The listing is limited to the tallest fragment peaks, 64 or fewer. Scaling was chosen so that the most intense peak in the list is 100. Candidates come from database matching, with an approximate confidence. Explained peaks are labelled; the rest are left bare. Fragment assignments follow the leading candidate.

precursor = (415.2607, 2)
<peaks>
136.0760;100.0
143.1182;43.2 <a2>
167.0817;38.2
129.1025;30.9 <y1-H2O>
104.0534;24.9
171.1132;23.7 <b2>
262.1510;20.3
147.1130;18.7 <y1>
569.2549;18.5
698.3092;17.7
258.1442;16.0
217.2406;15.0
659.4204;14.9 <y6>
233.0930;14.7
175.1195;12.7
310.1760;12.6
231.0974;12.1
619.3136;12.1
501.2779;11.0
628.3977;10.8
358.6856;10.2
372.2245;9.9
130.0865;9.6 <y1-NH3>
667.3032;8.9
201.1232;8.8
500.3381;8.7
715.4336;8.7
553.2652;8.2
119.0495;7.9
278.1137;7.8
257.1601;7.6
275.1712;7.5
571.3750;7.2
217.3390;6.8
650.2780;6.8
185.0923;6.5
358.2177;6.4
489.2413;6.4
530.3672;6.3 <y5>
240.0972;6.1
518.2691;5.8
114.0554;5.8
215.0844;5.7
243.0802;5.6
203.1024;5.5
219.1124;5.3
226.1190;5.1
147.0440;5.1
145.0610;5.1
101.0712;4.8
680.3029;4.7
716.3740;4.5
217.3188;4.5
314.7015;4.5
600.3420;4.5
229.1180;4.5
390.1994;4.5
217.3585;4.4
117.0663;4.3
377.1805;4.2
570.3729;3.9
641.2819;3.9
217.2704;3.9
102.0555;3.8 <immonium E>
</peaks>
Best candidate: AVEAALKK (90%)
Modified residues: none
Elemental formula: C37H68N10O11
Precursor error: -0.1 ppm
Intensity explained: 20%

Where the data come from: Digest: trypsin. Spectra were acquired by HCD fragmentation.